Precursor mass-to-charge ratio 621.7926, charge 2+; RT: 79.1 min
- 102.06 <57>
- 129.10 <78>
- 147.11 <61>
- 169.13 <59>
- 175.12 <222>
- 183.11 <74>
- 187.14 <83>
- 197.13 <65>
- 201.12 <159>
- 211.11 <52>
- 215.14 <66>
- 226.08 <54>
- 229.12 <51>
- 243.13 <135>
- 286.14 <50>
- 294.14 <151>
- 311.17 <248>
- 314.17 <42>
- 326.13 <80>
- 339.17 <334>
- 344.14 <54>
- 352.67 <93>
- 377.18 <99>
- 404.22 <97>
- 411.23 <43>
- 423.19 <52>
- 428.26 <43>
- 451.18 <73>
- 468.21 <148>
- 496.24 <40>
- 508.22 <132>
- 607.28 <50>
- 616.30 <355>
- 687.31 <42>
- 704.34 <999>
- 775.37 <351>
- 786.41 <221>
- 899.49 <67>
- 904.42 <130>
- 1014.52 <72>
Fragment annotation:
ion	m/z
imm E	102.06
internal PV-28	169.13
y1	175.12
internal PV	197.13
internal LE-28	215.14
b2	226.08
internal LE	243.13
a3	311.17
internal LEA	314.17
b3	339.17
y6^2+	352.67
y3	377.18
internal LEAP	411.23
b4-17	451.18
b4	468.21
y4	508.22
y5	607.28
y6-17	687.31
y6	704.34
y7	775.37
y8	904.42
Proposed peptide: (pyro)-QNLEAPVMSDR (prob. 0.99)
Elemental formula: C51H83N15O19S
Monoisotopic mass: 1241.5710 Da
Explained intensity: 65%
Source protein: Probable inactive serine protease 37 (PRSS37, A4D1T9)
Position in protein: 151-161
Taxon: Homo sapiens

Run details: Sample organism: Homo sapiens. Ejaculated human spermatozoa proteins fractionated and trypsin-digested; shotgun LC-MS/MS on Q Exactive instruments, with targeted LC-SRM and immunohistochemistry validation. Conditions of this sample: material: ejaculated spermatozoa. The sample was digested using trypsin. Peptides were fragmented with HCD.